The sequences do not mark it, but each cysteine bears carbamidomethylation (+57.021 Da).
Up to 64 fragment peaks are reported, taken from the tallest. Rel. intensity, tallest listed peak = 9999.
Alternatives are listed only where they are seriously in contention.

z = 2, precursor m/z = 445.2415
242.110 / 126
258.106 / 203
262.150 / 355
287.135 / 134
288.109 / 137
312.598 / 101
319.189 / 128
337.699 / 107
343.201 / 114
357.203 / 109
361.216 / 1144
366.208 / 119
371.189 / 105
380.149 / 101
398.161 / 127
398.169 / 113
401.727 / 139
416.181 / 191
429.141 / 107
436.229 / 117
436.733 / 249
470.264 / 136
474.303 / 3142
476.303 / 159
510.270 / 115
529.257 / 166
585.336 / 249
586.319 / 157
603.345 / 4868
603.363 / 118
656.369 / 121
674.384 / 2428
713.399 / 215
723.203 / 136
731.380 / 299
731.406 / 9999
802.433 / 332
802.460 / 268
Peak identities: 731.406 is y7, 603.345 is y5, 474.303 is y4, 674.384 is y6, 361.216 is y3, 262.150 is y2, 802.433 is y8, 585.336 is y5-H2O, 436.733 is precursor-NH3(2+), 713.399 is y7-H2O, 416.181 is b5, 529.257 is b6, 586.319 is y5-NH3, 401.727 is y8(2+), 287.135 is b4, 656.369 is y6-H2O, 366.208 is y7(2+), 436.229 is precursor-H2O(2+), 398.169 is b5-H2O, 357.203 is y7-H2O(2+), 337.699 is y6(2+)
Call: SAGAEIVSR
How sure: 99%
Close rivals: none found
Mods: none | Elemental formula: C36H64N12O14 | Mass error: +2.2 ppm | Share of listed intensity explained: 91% | Cleavages seen: 7 of 8 | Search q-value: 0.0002 | Measured neutral mass: 888.468 Da

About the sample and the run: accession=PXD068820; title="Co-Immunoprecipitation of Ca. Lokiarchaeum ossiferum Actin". Taxon: Candidatus Lokiarchaeum ossiferum. Protease: trypsin. Analysis was carried out on timsTOF HT.